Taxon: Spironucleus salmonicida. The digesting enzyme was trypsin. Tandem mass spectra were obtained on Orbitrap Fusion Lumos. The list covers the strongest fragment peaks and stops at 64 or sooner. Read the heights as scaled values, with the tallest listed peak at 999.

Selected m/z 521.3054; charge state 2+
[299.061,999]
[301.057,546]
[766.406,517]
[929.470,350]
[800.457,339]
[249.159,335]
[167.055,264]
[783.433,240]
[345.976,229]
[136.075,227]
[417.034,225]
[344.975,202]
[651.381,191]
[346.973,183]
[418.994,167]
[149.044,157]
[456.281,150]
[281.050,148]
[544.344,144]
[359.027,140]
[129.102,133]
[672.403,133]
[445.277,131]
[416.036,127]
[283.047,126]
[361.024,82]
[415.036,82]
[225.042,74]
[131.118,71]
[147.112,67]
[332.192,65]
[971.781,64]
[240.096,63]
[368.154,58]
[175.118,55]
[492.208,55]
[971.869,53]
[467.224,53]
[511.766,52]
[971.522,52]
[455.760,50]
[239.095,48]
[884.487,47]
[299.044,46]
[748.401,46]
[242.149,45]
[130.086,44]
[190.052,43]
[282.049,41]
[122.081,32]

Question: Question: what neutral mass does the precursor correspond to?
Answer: In daltons, 1040.596, from (m/z − 1.00728) × 2.

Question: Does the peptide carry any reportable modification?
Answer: No modifications to list.

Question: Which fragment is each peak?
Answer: 129.102 y1-H2O, 130.086 y1-NH3, 147.112 y1, 242.149 b2, 332.192 y3, 445.277 y4, 544.344 y5, 672.403 y6, 783.433 y7-NH3, 800.457 y7

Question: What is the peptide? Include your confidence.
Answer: LQQQVLGQK
Certainty: 99%
Alternatives: -

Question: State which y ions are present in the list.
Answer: y1, y3, y4, y5, y6 and y7.

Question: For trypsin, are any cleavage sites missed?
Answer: Zero.